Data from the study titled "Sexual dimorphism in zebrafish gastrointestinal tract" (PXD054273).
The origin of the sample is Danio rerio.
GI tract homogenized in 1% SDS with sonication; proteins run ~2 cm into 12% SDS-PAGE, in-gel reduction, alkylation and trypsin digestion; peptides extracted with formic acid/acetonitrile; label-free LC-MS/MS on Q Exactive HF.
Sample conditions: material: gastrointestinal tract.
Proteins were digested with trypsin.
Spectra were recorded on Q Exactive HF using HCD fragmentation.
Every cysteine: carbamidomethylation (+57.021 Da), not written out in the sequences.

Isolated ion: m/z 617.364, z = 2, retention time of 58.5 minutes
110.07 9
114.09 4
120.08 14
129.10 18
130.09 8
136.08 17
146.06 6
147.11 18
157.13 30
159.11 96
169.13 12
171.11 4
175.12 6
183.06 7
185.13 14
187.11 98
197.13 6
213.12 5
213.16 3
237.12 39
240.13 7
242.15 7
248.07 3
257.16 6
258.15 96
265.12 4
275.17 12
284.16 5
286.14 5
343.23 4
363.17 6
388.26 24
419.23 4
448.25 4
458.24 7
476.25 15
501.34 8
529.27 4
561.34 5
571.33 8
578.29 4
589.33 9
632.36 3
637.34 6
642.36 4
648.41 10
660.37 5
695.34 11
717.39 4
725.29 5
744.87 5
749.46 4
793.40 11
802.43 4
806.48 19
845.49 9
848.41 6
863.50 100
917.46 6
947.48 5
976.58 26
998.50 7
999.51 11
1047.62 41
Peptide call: SVALGGTFIIQK - firm
Modifications: none | Elemental formula: C57H96N14O16 | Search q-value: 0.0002 | Taxon: Danio rerio | Observed mass: 1232.713 Da | Order not fixed by the main ion series: S1-V2
Identified fragments:
* 120.08 = Imm-F
* 129.10 = y1-18
* 130.09 = y1-17
* 147.11 = y1
* 157.13 = int(AL-28)
* 159.11 = a2
* 171.11 = int(VA)
* 185.13 = int(AL)
* 187.11 = b2
* 240.13 = b3-18
* 242.15 = int(IQ)
* 257.16 = y2-18
* 258.15 = b3
* 275.17 = y2
* 363.17 = int(GGTF)
* 388.26 = y3
* 419.23 = int(GTFI)
* 501.34 = y4
* 648.41 = y5
* 749.46 = y6
* 806.48 = y7
* 845.49 = y8-18
* 863.50 = y8
* 976.58 = y9
* 1047.62 = y10